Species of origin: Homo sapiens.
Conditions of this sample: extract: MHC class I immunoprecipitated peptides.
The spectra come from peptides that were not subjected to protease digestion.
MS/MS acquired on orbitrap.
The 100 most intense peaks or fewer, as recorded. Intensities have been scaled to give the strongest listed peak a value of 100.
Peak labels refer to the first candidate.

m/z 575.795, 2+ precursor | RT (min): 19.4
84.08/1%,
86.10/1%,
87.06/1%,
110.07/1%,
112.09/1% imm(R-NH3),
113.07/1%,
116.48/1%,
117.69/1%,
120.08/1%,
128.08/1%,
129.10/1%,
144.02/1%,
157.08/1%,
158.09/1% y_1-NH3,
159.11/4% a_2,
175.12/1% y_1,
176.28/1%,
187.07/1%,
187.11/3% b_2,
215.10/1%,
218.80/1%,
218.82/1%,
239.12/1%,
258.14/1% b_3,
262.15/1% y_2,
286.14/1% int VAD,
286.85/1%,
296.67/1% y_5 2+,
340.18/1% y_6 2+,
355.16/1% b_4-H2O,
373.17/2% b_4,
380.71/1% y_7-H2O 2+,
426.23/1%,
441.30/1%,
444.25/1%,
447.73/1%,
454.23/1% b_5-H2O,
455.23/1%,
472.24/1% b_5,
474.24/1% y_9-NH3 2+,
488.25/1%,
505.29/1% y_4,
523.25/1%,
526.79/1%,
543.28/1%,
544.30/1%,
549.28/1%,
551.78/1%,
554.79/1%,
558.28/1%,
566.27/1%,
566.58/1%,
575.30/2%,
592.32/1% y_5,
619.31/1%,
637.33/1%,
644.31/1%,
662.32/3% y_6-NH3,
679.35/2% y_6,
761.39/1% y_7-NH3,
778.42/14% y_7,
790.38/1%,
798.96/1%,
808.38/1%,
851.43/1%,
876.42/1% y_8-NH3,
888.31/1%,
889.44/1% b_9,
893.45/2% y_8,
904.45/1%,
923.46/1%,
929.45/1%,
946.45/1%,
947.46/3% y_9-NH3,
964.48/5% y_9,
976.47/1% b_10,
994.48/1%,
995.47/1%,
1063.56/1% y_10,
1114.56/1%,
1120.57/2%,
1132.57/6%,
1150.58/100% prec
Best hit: SVADVSSSRSR
Confidence: 99%
Modified residues: none
Theoretical neutral mass: 1149.5738 Da
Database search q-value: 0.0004
Protein: Proton-coupled folate transporter (SLC46A1, Q96NT5)
Protein positions: 167-177
Species: Homo sapiens
Precursor neutral mass: 1149.575 Da
Order not shown by the fragments: S8-R9